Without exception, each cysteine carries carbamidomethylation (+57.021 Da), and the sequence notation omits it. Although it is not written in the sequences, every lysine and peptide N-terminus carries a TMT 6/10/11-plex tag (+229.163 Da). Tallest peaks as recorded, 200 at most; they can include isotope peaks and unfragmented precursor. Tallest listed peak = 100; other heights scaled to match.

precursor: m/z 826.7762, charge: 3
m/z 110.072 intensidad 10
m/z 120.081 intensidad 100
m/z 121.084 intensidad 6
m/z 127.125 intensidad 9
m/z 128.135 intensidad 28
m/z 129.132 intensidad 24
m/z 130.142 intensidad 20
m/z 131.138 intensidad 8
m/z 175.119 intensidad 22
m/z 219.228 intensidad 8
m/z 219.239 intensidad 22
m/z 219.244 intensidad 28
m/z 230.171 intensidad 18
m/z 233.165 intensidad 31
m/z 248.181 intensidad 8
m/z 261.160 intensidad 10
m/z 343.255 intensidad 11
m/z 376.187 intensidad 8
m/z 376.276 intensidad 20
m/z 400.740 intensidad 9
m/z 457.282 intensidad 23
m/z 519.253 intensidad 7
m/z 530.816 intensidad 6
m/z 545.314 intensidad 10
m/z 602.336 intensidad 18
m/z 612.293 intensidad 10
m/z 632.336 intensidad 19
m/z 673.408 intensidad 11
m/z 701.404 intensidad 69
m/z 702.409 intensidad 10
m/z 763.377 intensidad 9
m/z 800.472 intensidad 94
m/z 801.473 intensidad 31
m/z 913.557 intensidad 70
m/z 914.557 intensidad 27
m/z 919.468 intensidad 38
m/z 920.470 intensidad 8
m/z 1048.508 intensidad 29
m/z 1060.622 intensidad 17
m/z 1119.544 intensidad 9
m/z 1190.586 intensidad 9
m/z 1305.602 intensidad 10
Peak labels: 120.081 is Imm-F | 121.084 is Imm-F 13C | 127.125 is reporter ion | 128.135 is reporter ion | 129.132 is reporter ion | 130.142 is reporter ion | 131.138 is reporter ion | 175.119 is y1 | 230.171 is intact tag | 233.165 is internal-LF-CO | 261.160 is internal-LF | 343.255 is b1 | 376.187 is internal-FID | 519.253 is y4 | 545.314 is b3 | 602.336 is b4 | 632.336 is y5 | 673.408 is a5 | 701.404 is b5 | 702.409 is b5 13C | 763.377 is y6 | 800.472 is b6 | 801.473 is b6 13C | 913.557 is b7 | 914.557 is b7 13C | 919.468 is y8 | 920.470 is y8 13C | 1048.508 is y9 | 1060.622 is b8 | 1119.544 is y10 | 1190.586 is y11 | 1305.602 is y12
Best hit: ISDGVVLFIDAAEGVMLNTER, probability 0.99
Elemental formula: C106[13C]4H181N26[15N]O35S
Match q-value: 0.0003
Source protein: 116 kDa U5 small nuclear ribonucleoprotein component (EFTUD2, Q15029)
Location: 221-241
Protein's organism: Homo sapiens
Neutral mass: 2477.307 Da
Order taken from the database: S2-D3, G14-V15, N18-E20

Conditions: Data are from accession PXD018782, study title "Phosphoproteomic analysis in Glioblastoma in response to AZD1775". The material is from Homo sapiens. Proteins were cut into peptides with trypsin. Tandem mass spectra were obtained by HCD.